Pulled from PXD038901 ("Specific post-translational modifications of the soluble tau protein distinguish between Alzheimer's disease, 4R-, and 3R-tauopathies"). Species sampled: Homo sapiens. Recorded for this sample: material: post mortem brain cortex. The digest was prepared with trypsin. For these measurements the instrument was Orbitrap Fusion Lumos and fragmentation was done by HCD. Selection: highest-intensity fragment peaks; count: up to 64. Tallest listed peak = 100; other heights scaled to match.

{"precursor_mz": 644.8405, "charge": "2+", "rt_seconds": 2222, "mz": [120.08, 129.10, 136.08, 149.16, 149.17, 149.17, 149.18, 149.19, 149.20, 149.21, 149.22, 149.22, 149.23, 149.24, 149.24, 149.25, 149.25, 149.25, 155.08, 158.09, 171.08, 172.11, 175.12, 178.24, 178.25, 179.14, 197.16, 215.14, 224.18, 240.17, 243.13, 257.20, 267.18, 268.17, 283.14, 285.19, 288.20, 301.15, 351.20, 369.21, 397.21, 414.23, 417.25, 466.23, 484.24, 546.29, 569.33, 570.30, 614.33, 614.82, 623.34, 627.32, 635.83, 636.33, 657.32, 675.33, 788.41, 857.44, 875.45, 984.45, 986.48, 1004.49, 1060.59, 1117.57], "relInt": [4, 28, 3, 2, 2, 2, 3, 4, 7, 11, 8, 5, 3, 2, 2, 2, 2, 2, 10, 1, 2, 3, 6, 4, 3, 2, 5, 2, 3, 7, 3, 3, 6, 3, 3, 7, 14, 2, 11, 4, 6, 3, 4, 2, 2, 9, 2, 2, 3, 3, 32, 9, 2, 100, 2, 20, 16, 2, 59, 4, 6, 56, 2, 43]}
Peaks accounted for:
mz,ion
175.12,y1
288.20,y2
417.25,y3
546.29,y4
675.33,y5
788.41,y6
875.45,y7
1004.49,y8
1117.57,y9
172.11,b1
285.19,b2
414.23,b3
158.09,y1-NH3
657.32,y5-H2O
857.44,y7-H2O
986.48,y8-H2O
267.18,b2-H2O
268.17,b2-NH3
397.21,b3-NH3
484.24,b4-NH3
984.45,b8-NH3
257.20,a2
635.83,precursor-H2O 2+
636.33,precursor-NH3 2+
215.14,int. IE-CO
243.13,int. IE
Possible identities:
1) [Carbamyl]-KIESLEEEIR | 90%
Elemental formula: C54H93N15O21 | Mass error: -0.5 ppm | Intensity explained: 65% | Bonds covered: 9 of 9 | Organism: Homo sapiens | Residues whose order the peaks leave open: none